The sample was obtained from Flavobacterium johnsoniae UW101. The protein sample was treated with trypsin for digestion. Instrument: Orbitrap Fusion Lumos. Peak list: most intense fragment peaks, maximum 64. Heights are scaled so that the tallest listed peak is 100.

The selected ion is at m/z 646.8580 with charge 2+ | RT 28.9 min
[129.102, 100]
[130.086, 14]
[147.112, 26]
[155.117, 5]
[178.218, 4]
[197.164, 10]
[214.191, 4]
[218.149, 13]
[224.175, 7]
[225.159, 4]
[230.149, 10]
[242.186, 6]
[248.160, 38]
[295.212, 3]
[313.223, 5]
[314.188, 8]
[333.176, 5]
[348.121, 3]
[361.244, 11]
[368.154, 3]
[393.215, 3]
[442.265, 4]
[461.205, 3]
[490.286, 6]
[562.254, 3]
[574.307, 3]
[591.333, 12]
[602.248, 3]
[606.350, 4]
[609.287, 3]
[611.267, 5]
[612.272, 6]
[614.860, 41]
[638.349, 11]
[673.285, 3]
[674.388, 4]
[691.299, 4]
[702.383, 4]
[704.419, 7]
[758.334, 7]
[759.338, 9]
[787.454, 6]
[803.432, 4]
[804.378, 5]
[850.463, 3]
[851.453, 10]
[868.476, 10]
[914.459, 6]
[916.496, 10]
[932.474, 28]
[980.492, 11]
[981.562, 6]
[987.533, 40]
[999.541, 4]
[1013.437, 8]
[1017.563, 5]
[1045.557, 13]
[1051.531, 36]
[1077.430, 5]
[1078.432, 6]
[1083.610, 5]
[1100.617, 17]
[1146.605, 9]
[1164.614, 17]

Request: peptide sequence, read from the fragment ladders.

The 2+ precursor ion, m/z 646.8580, has neutral mass 1291.701 Da.

y series, reading in from the C-terminus, initial value water plus a proton (19.018):
y1 147.112: +128.094 = K
y2 248.160: +101.048 = T
y3 361.244: +113.084 = L/I
y4 490.286: +129.042 = E
y5 591.333: +101.047 = T
y6 704.419: +113.086 = L/I
y7 851.453: +147.034 = M(+15.99)
y8 980.492: +129.039 = E
y9 1051.531: +71.039 = A
y10 1164.614: +113.083 = L/I
The gap from the last y ion to the whole peptide (MH+) is 128.09, which corresponds to K

b ladder as read from the N-terminus, with a proton (1.007) as the base:
b2 242.186: +241.179 = possibly K + L/I (order not shown)
b3 313.223: +71.037 = A
b4 442.265: +129.042 = E
b6 702.383: +260.118 = possibly L/I + M(+15.99), or P + Y (order not shown)
b7 803.432: +101.049 = T
b8 932.474: +129.042 = E
b9 1045.557: +113.083 = L/I
b10 1146.605: +101.048 = T
What remains between the final b ion and the whole peptide (MH+, less water)? 128.09 = K

Peptide match KLAEM(+15.99)ITEITK; calc. mass 1291.706 Da. Note that the steps do not separate L from I.

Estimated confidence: very high
Identified fragments:
y1 +K	147.112
y2 +T	248.160
y3 +I	361.244
y4 +E	490.286
y5 +T	591.333
y6 +I	704.419
y7 +M(+15.99)	851.453
y8 +E	980.492
y9 +A	1051.531
y10 +L	1164.614
b2 +KL	242.186
b3 +A	313.223
b4 +E	442.265
b6 +M(+15.99)I	702.383
b7 +T	803.432
b8 +E	932.474
b9 +I	1045.557
b10 +T	1146.605
y1-H2O	129.102
y1-NH3	130.086
y2-H2O	230.149
y5-NH3	574.307
y7-CH4SO	787.454
y8-CH4SO	916.496
y9-CH4SO	987.533
y10-CH4SO	1100.617
b2-H2O	224.175
b2-NH3	225.159
b3-H2O	295.212
b7-H2O 2+	393.215
b8-CH4SO	868.476
b8-H2O	914.459
b9-CH4SO	981.562
a2	214.191
a6	674.388
a9	1017.563
prec-CH4SO 2+	614.860
prec-NH3 2+	638.349
int(AEM(+15.99))	348.121
int(LAEM(+15.99))	461.205